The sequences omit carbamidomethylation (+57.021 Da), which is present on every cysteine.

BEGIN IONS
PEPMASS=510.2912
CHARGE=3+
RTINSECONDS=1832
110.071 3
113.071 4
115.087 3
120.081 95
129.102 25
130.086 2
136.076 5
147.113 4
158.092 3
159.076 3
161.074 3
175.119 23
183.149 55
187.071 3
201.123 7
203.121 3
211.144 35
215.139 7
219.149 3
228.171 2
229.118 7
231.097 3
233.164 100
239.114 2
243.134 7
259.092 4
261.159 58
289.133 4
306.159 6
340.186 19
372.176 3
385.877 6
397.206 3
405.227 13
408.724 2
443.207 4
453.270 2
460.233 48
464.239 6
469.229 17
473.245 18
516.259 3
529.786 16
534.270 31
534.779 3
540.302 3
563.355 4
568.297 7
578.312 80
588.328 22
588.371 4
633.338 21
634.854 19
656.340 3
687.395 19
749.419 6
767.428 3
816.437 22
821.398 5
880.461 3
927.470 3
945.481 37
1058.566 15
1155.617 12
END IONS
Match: IFLPLEEVKPGMR [near certain, 99%]
Modifications: none
Elemental formula: C71H117N17O18S
Precursor error: +2.3 ppm
Share of listed intensity explained: 81%
Bond coverage: 10 of 12
Protein's organism: Acetivibrio thermocellus
Precursor neutral mass: 1527.852 Da
Fragment assignments:
120.081  immonium F
158.092  y1-NH3
175.119  y1
183.149  int. LP-CO
201.123  int. EV-CO
211.144  int. LP
228.171  int. VK
229.118  int. EV
231.097  int. EE-CO
233.164  a2
259.092  int. EE
261.159  b2
289.133  y2-NH3
306.159  y2
340.186  int. PLE
372.176  int. LEE
385.877  y10+++
408.724  y7++
443.207  y4-NH3
453.270  int. LPLE
460.233  y4
464.239  y8-H2O++
469.229  int. PLEE
473.245  y8++
529.786  y9++
568.297  int. PLEEV
578.312  y10++
588.328  y5
634.854  y11++
687.395  y6
816.437  y7
927.470  y8-H2O
945.481  y8
1058.566  y9
1155.617  y10
Likely also present: ELKPLEGMVEVMR (3+, m/z 510.94): b2 243.134, y3 405.227, y4 534.270, y5 633.338, b7 767.428, y7 821.398

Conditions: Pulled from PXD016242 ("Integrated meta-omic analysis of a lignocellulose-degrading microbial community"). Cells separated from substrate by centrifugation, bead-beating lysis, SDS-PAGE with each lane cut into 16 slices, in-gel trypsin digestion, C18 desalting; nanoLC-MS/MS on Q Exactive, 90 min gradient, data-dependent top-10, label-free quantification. Recorded for this sample: organism: SEM1b microbial consortium (Ruminiclostridium thermocellum, Coprothermobacter proteolyticus, Methanothermobacter thermautotrophicus and others); material: cells from culture; medium: spruce cellulose medium; time: 13 h. Protease for the digest: trypsin. Run on Q Exactive, fragmented with HCD.